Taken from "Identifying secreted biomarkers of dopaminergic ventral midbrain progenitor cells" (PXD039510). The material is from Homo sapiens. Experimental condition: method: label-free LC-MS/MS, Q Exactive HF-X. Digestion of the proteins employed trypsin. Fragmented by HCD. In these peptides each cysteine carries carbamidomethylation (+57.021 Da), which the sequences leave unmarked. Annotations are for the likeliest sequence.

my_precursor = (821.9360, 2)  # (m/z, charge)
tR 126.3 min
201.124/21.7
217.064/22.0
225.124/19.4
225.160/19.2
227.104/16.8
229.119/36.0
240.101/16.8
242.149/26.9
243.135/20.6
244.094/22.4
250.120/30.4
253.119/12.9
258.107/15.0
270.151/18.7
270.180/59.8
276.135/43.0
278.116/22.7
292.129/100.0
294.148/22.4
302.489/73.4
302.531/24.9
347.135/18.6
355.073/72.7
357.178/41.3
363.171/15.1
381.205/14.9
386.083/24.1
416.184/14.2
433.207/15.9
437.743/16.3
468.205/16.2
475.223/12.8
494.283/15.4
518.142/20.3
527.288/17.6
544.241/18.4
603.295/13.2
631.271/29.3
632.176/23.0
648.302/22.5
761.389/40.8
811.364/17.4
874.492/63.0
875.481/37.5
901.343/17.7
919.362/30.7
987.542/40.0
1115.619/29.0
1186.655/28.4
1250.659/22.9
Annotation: 242.15: internal AVA | 276.14: y2-H2O | 294.15: y2 | 357.18: internal AVAD | 363.17: b4 | 381.21: b8++ | 437.74: b9++ | 494.28: b10++ | 648.30: b7 | 761.39: b8 | 874.49: b9 | 987.54: b10 | 1115.62: b11 | 1186.66: b12
Matches: {"HGPAVADLLLQAYQF": "99%"}
PTMs: none
Calculated monoisotopic mass: 1641.8515 Da
Precursor mass error: +3.6 ppm
Matched intensity: 30%
Backbone bonds with an ion: 8 of 14
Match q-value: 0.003
From protein: BTB/POZ domain-containing protein 17 (BTBD17, A6NE02)
Neutral mass: 1641.857 Da
Peptide ends: one end was not made by the enzyme
Residues the ladder does not order: H1-A4, V5-D7, Q14-F15